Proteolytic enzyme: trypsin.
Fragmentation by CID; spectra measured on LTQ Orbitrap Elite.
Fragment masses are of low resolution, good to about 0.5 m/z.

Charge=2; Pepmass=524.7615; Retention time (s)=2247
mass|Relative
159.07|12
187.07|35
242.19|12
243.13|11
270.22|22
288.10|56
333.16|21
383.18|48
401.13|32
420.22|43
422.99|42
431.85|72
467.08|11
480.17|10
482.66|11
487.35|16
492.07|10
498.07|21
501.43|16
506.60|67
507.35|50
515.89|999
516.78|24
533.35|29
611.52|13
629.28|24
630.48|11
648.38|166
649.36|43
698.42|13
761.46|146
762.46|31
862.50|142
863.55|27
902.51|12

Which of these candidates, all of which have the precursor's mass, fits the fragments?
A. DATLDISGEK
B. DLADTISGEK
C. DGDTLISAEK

Final answer: A, DATLDISGEK.

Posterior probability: 99%
Explained peaks:
159.07,a2
187.07,b2
270.22,b3-H2O
288.10,b3
333.16,y3
383.18,b4-H2O
401.13,b4
420.22,y4
431.85,y8^2
498.07,b5-H2O
515.89,precursor-H2O^2
533.35,y5
629.28,b6
648.38,y6
649.36,y6 isotope
761.46,y7
762.46,y7 isotope
862.50,y8
863.55,y8 isotope